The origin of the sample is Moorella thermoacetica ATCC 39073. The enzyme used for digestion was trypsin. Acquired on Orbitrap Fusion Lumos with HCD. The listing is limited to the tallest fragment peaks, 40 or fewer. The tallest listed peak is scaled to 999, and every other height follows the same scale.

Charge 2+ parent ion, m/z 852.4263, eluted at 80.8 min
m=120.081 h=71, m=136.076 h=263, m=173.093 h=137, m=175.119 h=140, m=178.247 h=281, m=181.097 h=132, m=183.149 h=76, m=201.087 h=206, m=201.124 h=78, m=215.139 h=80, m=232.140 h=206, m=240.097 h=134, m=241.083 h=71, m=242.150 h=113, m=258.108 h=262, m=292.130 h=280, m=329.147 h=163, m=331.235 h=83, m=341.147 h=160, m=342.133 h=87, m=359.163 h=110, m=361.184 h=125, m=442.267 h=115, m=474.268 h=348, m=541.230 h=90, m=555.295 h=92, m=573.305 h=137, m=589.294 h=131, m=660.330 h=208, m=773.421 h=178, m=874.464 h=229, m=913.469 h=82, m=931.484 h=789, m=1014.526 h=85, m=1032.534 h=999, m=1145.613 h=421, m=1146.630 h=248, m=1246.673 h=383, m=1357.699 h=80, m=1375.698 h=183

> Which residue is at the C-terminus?
Arginine, written R.

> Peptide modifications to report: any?
Nope.

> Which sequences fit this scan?
AEQETLTGTLADIEGR (0.99)

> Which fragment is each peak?
173.09 is a2 | 175.12 is y1 | 201.09 is b2 | 215.14 is internal-TL | 232.14 is y2 | 240.10 is internal-EQ-H2O | 258.11 is internal-EQ | 329.15 is b3 | 361.18 is y3 | 474.27 is y4 | 541.23 is b5-H2O | 573.31 is y11++ | 589.29 is y5 | 660.33 is y6 | 773.42 is y7 | 874.46 is y8 | 913.47 is y9-H2O | 931.48 is y9 | 1014.53 is y10-H2O | 1032.53 is y10 | 1145.61 is y11 | 1246.67 is y12 | 1357.70 is y13-H2O | 1375.70 is y13

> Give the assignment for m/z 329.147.
m/z 329.147 represents b3, namely the first 3 residues (AEQ), charge 1+.

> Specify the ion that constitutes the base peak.
The peak at m/z 1032.534 belongs to y10, i.e. the last 10 residues (TGTLADIEGR), charge 1+.

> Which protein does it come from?
uroporphyrinogen-III C-methyltransferase (Moth_1248, Q2RJ27), residues 207 to 222; it is shared, with other genes numbering 1.

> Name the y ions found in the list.
y1, y2, y3, y4, y5, y6, y7, y8, y9, y10, y11, y12 and y13.